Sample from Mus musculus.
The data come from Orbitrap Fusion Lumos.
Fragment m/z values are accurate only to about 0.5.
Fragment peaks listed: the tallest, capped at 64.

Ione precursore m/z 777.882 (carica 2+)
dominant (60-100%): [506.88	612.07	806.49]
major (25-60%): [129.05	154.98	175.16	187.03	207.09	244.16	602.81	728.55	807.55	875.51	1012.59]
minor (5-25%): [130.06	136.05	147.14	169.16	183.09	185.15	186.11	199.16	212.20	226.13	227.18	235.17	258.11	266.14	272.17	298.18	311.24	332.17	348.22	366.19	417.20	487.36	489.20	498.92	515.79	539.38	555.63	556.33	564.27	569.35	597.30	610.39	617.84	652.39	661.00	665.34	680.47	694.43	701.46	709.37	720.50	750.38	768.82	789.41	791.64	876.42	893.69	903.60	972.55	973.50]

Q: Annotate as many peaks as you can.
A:
* 175.16 = y1
* 539.38 = y5
* 610.39 = y6
* 709.37 = y7
* 806.49 = y8
* 973.50 = y9
* 487.36 = y9++
* 661.00 = y12++
* 235.17 = b2
* 332.17 = b3
* 366.19 = y3-NH3
* 789.41 = y8-NH3
* 875.51 = y9-H3PO4
* 1012.59 = y10-H3PO4
* 506.88 = y10-H3PO4++
* 564.27 = b5-H2O
* 207.09 = a2
* 417.20 = a4
* 612.07 = y12-H3PO4++ or y11++
* 728.55 = precursor-H3PO4++
* 768.82 = precursor-H2O++
* 807.55 = y8 isotope
* 876.42 = y9-H3PO4 isotope

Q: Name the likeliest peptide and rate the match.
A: SFPLHS[+79.9663]PVAGVAHR
Reliability: almost certain, 99%

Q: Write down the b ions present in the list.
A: b2 and b3.

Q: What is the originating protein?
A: Neuralized-like protein 4 (Neurl4, Q5NCX5), residues 904 to 917.